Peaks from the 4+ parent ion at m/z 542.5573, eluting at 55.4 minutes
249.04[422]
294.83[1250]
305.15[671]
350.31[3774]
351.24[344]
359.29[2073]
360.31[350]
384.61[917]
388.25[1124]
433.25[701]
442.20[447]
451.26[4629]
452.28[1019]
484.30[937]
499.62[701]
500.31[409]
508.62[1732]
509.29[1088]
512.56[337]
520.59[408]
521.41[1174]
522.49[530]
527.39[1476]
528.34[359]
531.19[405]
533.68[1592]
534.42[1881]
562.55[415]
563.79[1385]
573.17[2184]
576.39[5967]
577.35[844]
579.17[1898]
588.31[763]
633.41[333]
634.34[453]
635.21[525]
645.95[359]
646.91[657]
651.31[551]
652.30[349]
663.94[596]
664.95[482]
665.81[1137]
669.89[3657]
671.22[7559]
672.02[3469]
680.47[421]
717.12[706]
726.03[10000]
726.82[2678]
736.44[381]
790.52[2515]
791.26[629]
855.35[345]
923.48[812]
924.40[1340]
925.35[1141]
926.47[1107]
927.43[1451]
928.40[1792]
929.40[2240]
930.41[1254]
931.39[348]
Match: (tmtpro)-HGGYK(tmtpro)PSDEHK(tmtpro)
ID confidence: confident
Molecular formula: C78[13C]21H154N20[15N]6O27; Calculated monoisotopic mass: 2166.2003 Da; Explained intensity: 36%; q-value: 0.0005; Source protein: Creatine kinase B-type (CKB, P12277); Residues: 97-107; Organism: Homo sapiens; Stretches of unproven order: G2-K5, P6-D8
Assignments:
mz,ion
294.83,y2++
359.29,y3++
442.20,b1+
451.26,y1+
452.28,y1+ isotope
508.62,y6++
527.39,b9+++
573.17,b10+++
576.39,b5++
588.31,y2+
726.03,b8++
790.52,b9++

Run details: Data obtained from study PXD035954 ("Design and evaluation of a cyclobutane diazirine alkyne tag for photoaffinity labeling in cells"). Sample origin: Homo sapiens. The proteins had been digested by trypsin. Instrument: Orbitrap Fusion Lumos, CID. Fragment masses are of low resolution, good to about 0.5 m/z.